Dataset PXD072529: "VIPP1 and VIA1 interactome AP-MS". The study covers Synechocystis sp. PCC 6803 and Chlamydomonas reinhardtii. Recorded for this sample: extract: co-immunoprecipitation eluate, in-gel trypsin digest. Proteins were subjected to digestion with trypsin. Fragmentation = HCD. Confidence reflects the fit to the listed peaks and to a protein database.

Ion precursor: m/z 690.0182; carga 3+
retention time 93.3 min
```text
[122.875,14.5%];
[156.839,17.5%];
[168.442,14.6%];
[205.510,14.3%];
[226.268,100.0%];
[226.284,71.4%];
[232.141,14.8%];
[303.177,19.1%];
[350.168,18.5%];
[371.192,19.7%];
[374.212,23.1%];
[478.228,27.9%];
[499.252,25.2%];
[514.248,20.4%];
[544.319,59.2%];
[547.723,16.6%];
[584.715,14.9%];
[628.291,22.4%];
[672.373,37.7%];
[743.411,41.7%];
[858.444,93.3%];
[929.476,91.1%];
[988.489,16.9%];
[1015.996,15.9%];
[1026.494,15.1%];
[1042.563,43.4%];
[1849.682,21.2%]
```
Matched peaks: 232.141 [y2], 303.177 [y3], 374.212 [y4], 544.319 [y6], 672.373 [y7], 743.411 [y8], 858.444 [y9], 929.476 [y10], 1042.563 [y11], 371.192 [b3], 499.252 [b4], 628.291 [b5], 1026.494 [b9]
Ranked matches: {"QELQEAQQALADAQGLAAGR": "very strong"}
PTMs: none; Molecular formula: C85H142N28O32; Calculated monoisotopic mass: 2067.0345 Da; Precursor mass error: -0.8 ppm; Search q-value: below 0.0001; Measured neutral mass: 2067.033 Da; Order not shown by the fragments: Q1-L3, A6-A9, G15-L16, G19-R20